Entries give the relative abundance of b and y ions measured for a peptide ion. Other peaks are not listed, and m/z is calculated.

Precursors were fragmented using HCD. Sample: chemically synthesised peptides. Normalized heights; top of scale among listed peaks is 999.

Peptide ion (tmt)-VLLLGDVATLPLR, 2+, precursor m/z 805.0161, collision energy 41
175.119 / 490 = y1
288.203 / 30 = y2
329.239 / 999 = b1
385.256 / 310 = y3
442.323 / 739 = b2
498.340 / 90 = y4
555.407 / 460 = b3
599.388 / 40 = y5
668.491 / 130 = b4
670.425 / 60 = y6
725.512 / 60 = b5
769.493 / 460 = y7
840.539 / 350 = b6
884.520 / 30 = y8
939.608 / 80 = b7
941.541 / 130 = y9
1010.645 / 70 = b8
1054.625 / 130 = y10
1111.692 / 30 = b9
1167.710 / 110 = y11
1280.794 / 160 = y12

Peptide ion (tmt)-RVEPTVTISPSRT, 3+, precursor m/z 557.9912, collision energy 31
120.066 / 20 = y1
193.639 / 20 = b1²⁺
230.629 / 60 = y4²⁺
243.174 / 30 = b2²⁺
274.145 / 40 = y5²⁺
307.695 / 999 = b3²⁺
356.221 / 60 = b4²⁺
363.199 / 20 = y3
381.211 / 20 = y7²⁺
406.745 / 290 = b5²⁺
456.279 / 370 = b6²⁺
460.251 / 340 = y4
506.803 / 629 = b7²⁺
529.796 / 30 = y10²⁺
547.283 / 809 = y5
563.345 / 330 = b8²⁺
606.861 / 470 = b9²⁺
614.382 / 60 = b3
660.367 / 360 = y6
698.904 / 50 = b11²⁺
761.415 / 440 = y7
812.483 / 80 = b5
860.484 / 120 = y8
911.551 / 80 = b6
961.531 / 20 = y9
1012.599 / 70 = b7
1058.584 / 270 = y10

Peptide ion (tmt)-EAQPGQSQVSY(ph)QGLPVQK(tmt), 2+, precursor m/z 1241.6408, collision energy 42
359.213 / 589 = b1
376.276 / 430 = y1
430.250 / 629 = b2
504.334 / 380 = y2
558.308 / 809 = b3
603.403 / 50 = y3
700.456 / 999 = y4
712.383 / 80 = b5
813.540 / 30 = y5
840.441 / 160 = b6
870.561 / 110 = y6
927.473 / 50 = b7
1055.532 / 80 = b8
1154.600 / 40 = b9
1241.632 / 40 = b10

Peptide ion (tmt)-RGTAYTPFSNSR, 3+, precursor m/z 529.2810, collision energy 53
175.119 / 999 = y1
193.639 / 170 = b1²⁺
222.150 / 100 = b2²⁺
262.151 / 230 = y2
272.674 / 240 = b3²⁺
308.192 / 300 = b4²⁺
376.194 / 50 = y3
386.271 / 200 = b1
389.724 / 260 = b5²⁺
440.248 / 140 = b6²⁺
443.293 / 40 = b2
463.226 / 480 = y4
544.340 / 200 = b3
610.294 / 490 = y5
615.378 / 300 = b4
707.347 / 330 = y6
778.441 / 50 = b5
879.489 / 30 = b6

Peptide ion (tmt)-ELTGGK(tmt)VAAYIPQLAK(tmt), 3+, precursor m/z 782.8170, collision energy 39
224.160 / 10 = y2²⁺
359.213 / 300 = b1
376.276 / 509 = y1
393.258 / 120 = y5²⁺
447.313 / 410 = y2
472.297 / 140 = b2
522.826 / 210 = b6²⁺
560.397 / 320 = y3
572.361 / 240 = b7²⁺
573.345 / 90 = b3
607.879 / 500 = b8²⁺
643.398 / 869 = b9²⁺
687.387 / 20 = b5
688.456 / 90 = y4
724.929 / 959 = b10²⁺
781.471 / 370 = b11²⁺
785.508 / 999 = y5
887.553 / 40 = y13²⁺
894.027 / 30 = b13²⁺
898.592 / 80 = y6
938.077 / 20 = y14²⁺
950.569 / 30 = b14²⁺
994.619 / 20 = y15²⁺
1044.645 / 20 = b6
1061.656 / 40 = y7
1132.693 / 30 = y8
1143.714 / 20 = b7
1203.730 / 30 = y9
1214.751 / 30 = b8
1285.788 / 30 = b9
1448.851 / 40 = b10
1561.935 / 10 = b11

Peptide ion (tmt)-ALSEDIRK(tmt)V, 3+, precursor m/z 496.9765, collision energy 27
372.768 / 999 = y4²⁺
430.282 / 20 = y5²⁺
630.366 / 10 = b4
745.393 / 240 = b5

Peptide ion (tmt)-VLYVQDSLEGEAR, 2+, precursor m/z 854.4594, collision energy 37
175.119 / 490 = y1
246.156 / 490 = y2
329.239 / 999 = b1
432.220 / 410 = y4
442.323 / 519 = b2
561.263 / 70 = y5
605.386 / 549 = b3
704.454 / 260 = b4
761.379 / 779 = y7
832.513 / 160 = b5
876.406 / 100 = y8
947.540 / 270 = b6
1004.464 / 160 = y9
1034.572 / 150 = b7
1103.533 / 170 = y10
1266.596 / 340 = y11
1333.720 / 40 = b10
1379.680 / 420 = y12

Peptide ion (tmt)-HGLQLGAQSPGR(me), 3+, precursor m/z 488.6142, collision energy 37
172.108 / 200 = y3²⁺
184.118 / 50 = b1²⁺
189.135 / 200 = y1
212.629 / 130 = b2²⁺
246.156 / 50 = y2
269.171 / 190 = b3²⁺
279.653 / 20 = y5²⁺
333.200 / 659 = b4²⁺
343.209 / 350 = y3
367.229 / 300 = b1
389.742 / 50 = b5²⁺
400.225 / 20 = y8²⁺
418.253 / 150 = b6²⁺
424.251 / 529 = b2
430.241 / 450 = y4
453.772 / 20 = b7²⁺
537.335 / 999 = b3
558.299 / 310 = y5
629.337 / 220 = y6
665.393 / 529 = b4
686.358 / 779 = y7
778.477 / 40 = b5
799.442 / 210 = y8
835.499 / 70 = b6
906.536 / 30 = b7

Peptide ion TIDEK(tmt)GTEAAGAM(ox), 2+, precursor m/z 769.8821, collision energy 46
166.053 / 999 = y1
215.139 / 40 = b2
237.090 / 250 = y2
294.112 / 80 = y3
330.166 / 30 = b3
365.149 / 40 = y4
816.466 / 70 = b5
873.488 / 60 = b6
974.536 / 50 = b7
1103.578 / 80 = b8
1174.615 / 30 = b9

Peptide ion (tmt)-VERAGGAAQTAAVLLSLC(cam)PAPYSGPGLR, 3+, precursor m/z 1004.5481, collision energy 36
175.119 / 50 = y1
329.239 / 20 = b1
423.727 / 40 = y8²⁺
442.277 / 20 = y4
471.272 / 10 = b8²⁺
499.299 / 30 = y5
535.301 / 60 = b9²⁺
585.825 / 140 = b10²⁺
586.331 / 80 = y6
587.787 / 20 = y11²⁺
621.344 / 370 = b11²⁺
656.862 / 999 = b12²⁺
706.396 / 859 = b13²⁺
749.394 / 30 = y7
762.938 / 529 = b14²⁺
819.480 / 170 = b15²⁺
846.447 / 190 = y8
862.996 / 110 = b16²⁺
917.484 / 60 = y9
919.539 / 10 = b17²⁺
941.537 / 20 = b8
972.025 / 20 = y19²⁺
999.554 / 20 = b18²⁺
1014.537 / 589 = y10
1069.595 / 20 = b9
1083.599 / 10 = b20²⁺
1170.643 / 20 = b10
1174.567 / 310 = y11
1241.680 / 30 = b11
1287.651 / 130 = y12
1312.717 / 80 = b12
1374.683 / 270 = y13
1411.786 / 70 = b13
1487.767 / 130 = y14
1524.870 / 40 = b14
1600.852 / 70 = y15
1637.954 / 10 = b15
1699.920 / 20 = y16
1770.957 / 10 = y17

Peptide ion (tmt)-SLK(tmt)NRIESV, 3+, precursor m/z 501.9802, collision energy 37
118.086 / 399 = y1
205.118 / 599 = y2
317.202 / 200 = b1
394.276 / 999 = b3²⁺
451.297 / 599 = b4²⁺
594.369 / 200 = y8²⁺

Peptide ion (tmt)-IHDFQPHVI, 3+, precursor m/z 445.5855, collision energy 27
132.102 / 120 = y1
231.170 / 300 = y2
240.660 / 380 = b2²⁺
298.174 / 709 = b3²⁺
343.254 / 350 = b1
368.229 / 110 = y3
371.708 / 150 = b4²⁺
435.737 / 749 = b5²⁺
465.282 / 380 = y4
480.313 / 150 = b2
484.264 / 180 = b6²⁺
552.793 / 999 = b7²⁺
593.341 / 50 = y5
595.340 / 290 = b3
602.327 / 60 = b8²⁺
740.409 / 70 = y6
742.409 / 160 = b4
855.436 / 50 = y7
870.467 / 410 = b5